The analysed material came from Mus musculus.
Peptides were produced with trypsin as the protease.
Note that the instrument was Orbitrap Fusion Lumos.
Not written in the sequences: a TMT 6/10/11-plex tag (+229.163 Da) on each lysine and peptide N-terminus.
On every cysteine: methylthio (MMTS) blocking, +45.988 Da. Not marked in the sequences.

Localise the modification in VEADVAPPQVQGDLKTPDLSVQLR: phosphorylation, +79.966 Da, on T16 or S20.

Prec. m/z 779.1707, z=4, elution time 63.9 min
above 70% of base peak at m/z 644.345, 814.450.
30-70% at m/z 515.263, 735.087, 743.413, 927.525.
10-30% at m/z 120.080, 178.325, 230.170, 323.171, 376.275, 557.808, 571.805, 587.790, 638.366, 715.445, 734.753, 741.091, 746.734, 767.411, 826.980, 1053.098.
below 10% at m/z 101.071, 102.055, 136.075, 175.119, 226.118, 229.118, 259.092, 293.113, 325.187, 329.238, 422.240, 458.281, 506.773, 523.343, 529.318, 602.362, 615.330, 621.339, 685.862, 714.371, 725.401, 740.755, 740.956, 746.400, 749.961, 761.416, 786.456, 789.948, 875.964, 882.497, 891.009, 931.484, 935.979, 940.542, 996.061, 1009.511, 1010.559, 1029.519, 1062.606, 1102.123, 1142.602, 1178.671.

T16 fits y6 at 715.445, y8 at 927.525 and b17 2+ at 1142.602; the alternative, S20, fails to. Site assignment: T16 (VEADVAPPQVQGDLKT(ph)PDLSVQLR).

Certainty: 99%
Peak labels: b6 814.450, b4 644.345, b5 743.413, y8 927.525, whole tag 230.170, y17-H3PO4 2+ 1053.098, y18 3+ 767.411, y6 715.445, internal PPQ 323.171, y13-H3PO4 2+ 826.980, y1 175.119, internal PQ 226.118, y14-H3PO4 2+ 891.009, y15-H3PO4 2+ 940.542, y9-H3PO4 1010.559, internal DL 229.118, b1 329.238, a6 786.456, b2 458.281, y13 2+ 875.964, b17 2+ 1142.602, b3 529.318, y11-H3PO4 2+ 740.956, y5 602.362, internal PPQV 422.240, y11 2+ 789.948, y14-NH3 2+ 931.484, Imm-Q 101.071, b5-H2O 725.401, Imm-E 102.055, internal PQV 325.187